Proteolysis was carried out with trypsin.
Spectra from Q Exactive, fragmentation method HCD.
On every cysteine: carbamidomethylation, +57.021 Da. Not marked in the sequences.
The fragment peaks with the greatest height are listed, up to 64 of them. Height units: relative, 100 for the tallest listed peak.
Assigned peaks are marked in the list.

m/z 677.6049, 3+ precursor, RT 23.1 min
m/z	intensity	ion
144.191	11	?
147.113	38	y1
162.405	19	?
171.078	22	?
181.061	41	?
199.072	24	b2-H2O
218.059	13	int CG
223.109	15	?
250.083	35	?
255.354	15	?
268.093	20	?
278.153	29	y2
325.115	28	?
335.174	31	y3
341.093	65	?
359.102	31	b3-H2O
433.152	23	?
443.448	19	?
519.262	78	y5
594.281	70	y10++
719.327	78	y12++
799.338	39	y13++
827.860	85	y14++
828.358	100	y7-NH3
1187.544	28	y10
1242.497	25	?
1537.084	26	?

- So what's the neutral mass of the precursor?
  2029.793 Da, calculated as (m/z − 1.00728) × 3.

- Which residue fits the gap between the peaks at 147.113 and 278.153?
  The residue matching the gap of 131.040 is methionine (M), residue mass 131.040.

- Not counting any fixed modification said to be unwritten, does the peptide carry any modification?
  No modification to report.

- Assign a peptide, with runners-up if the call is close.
  ESCGCSYEGRYYPSGMK
Certainty: 0.99

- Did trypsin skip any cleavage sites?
  The count is 1, after R10.